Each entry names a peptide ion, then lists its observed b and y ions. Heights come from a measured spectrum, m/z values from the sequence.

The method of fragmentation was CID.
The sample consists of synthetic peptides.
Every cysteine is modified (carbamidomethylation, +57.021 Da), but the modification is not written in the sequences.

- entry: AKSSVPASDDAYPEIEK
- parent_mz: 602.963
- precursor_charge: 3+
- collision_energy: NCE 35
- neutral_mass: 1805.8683
ProductMz & relative abundance & annotation \\
1192.548 & 4 & b12 \\
1079.489 & 1 & y9 \\
1029.485 & 6 & b11 \\
964.462 & 5 & y8 \\
958.448 & 3 & b10 \\
849.435 & 11 & y7 \\
843.421 & 4 & b9 \\
830.889 & 7 & b16^2+ \\
804.375 & 4 & y15^2+ \\
778.398 & 48 & y6 \\
766.367 & 4 & b15^2+ \\
760.859 & 1 & y14^2+ \\
728.394 & 5 & b8 \\
717.343 & 3 & y13^2+ \\
667.809 & 72 & y12^2+ \\
641.362 & 6 & b7 \\
619.283 & 1 & y11^2+ \\
615.335 & 100 & y5 \\
596.778 & 1 & b12^2+ \\
583.764 & 6 & y10^2+ \\
570.325 & 3 & b6 \\
540.248 & 3 & y9^2+ \\
518.282 & 2 & y4 \\
515.246 & 16 & b11^2+ \\
482.735 & 3 & y8^2+ \\
479.727 & 8 & b10^2+ \\
473.272 & 47 & b5 \\
425.221 & 2 & y7^2+ \\
422.214 & 4 & b9^2+ \\
389.239 & 13 & y3 \\
308.171 & 13 & y5^2+ \\
276.155 & 2 & y2 \\
200.139 & 1 & b2 \\
$$$$

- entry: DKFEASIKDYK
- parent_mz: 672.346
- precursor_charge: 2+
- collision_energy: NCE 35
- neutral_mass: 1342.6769
ProductMz & relative abundance & annotation \\
1197.579 & 17 & b10 \\
1100.562 & 48 & y9 \\
1034.515 & 100 & b9 \\
953.494 & 34 & y8 \\
919.488 & 19 & b8 \\
824.451 & 33 & y7 \\
791.393 & 22 & b7 \\
753.414 & 26 & y6 \\
678.309 & 2 & b6 \\
666.382 & 2 & y5 \\
614.832 & 93 & y10^2+ \\
599.293 & 12 & b10^2+ \\
591.277 & 16 & b5 \\
553.298 & 10 & y4 \\
550.785 & 21 & y9^2+ \\
520.240 & 10 & b4 \\
517.761 & 7 & b9^2+ \\
477.251 & 3 & y8^2+ \\
460.248 & 3 & b8^2+ \\
425.203 & 14 & y3 \\
412.729 & 12 & y7^2+ \\
396.200 & 2 & b7^2+ \\
391.198 & 14 & b3 \\
377.211 & 2 & y6^2+ \\
310.176 & 71 & y2 \\
296.142 & 2 & b5^2+ \\
244.129 & 12 & b2 \\
$$$$

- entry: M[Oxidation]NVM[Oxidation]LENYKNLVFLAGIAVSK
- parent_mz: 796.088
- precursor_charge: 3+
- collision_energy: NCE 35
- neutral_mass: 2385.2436
ProductMz & relative abundance & annotation \\
1481.713 & 4 & b12 \\
1382.644 & 2 & b11 \\
1269.560 & 2 & b10 \\
1231.741 & 3 & y12 \\
1155.517 & 3 & b9 \\
1120.576 & 8 & b20^2+ \\
1120.111 & 2 & y20^2+ \\
1117.698 & 4 & y11 \\
1077.060 & 17 & b19^2+ \\
1063.090 & 15 & y19^2+ \\
1027.422 & 47 & b8 \\
1013.556 & 27 & y18^2+ \\
1004.614 & 39 & y10 \\
992.008 & 19 & b17^2+ \\
940.038 & 9 & y17^2+ \\
935.466 & 18 & b16^2+ \\
906.955 & 78 & b15^2+ \\
905.545 & 100 & y9 \\
883.496 & 8 & y16^2+ \\
871.436 & 36 & b14^2+ \\
864.359 & 5 & b7 \\
818.975 & 3 & y15^2+ \\
814.894 & 16 & b13^2+ \\
761.953 & 1 & y14^2+ \\
758.477 & 28 & y8 \\
750.316 & 14 & b6 \\
741.360 & 48 & b12^2+ \\
691.826 & 49 & b11^2+ \\
680.422 & 3 & y13^2+ \\
645.393 & 57 & y7 \\
635.284 & 9 & b10^2+ \\
621.273 & 6 & b5 \\
578.262 & 3 & b9^2+ \\
574.356 & 71 & y6 \\
517.334 & 8 & y5 \\
508.189 & 7 & b4 \\
502.811 & 2 & y10^2+ \\
453.276 & 2 & y9^2+ \\
404.250 & 8 & y4 \\
361.154 & 5 & b3 \\
333.213 & 9 & y3 \\
262.086 & 3 & b2 \\
234.145 & 4 & y2 \\
$$$$

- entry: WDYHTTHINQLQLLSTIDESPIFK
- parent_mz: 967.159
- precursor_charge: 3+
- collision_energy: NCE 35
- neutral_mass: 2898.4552
ProductMz & relative abundance & annotation \\
1537.718 & 2 & b12 \\
1490.810 & 3 & y13 \\
1409.660 & 2 & b11 \\
1377.182 & 15 & b23^2+ \\
1362.751 & 9 & y12 \\
1303.648 & 16 & b22^2+ \\
1296.576 & 2 & b10 \\
1249.667 & 19 & y11 \\
1247.106 & 5 & b21^2+ \\
1198.579 & 53 & b20^2+ \\
1168.517 & 3 & b9 \\
1155.063 & 22 & b19^2+ \\
1149.621 & 4 & y20^2+ \\
1136.583 & 40 & y10 \\
1099.097 & 1 & y19^2+ \\
1090.542 & 18 & b18^2+ \\
1054.474 & 6 & b8 \\
1049.551 & 26 & y9 \\
1048.573 & 1 & y18^2+ \\
1033.029 & 9 & b17^2+ \\
976.487 & 2 & b16^2+ \\
948.504 & 23 & y8 \\
941.390 & 12 & b7 \\
925.963 & 20 & b15^2+ \\
923.501 & 4 & y16^2+ \\
882.447 & 100 & b14^2+ \\
866.480 & 4 & y15^2+ \\
835.420 & 37 & y7 \\
825.905 & 60 & b13^2+ \\
804.331 & 3 & b6 \\
802.451 & 2 & y14^2+ \\
769.363 & 26 & b12^2+ \\
720.393 & 9 & y6 \\
705.333 & 9 & b11^2+ \\
681.879 & 2 & y12^2+ \\
648.791 & 6 & b10^2+ \\
625.337 & 2 & y11^2+ \\
602.236 & 2 & b4 \\
591.350 & 10 & y5 \\
504.318 & 16 & y4 \\
474.755 & 1 & y8^2+ \\
471.199 & 2 & b7^2+ \\
294.181 & 2 & y2 \\
$$$$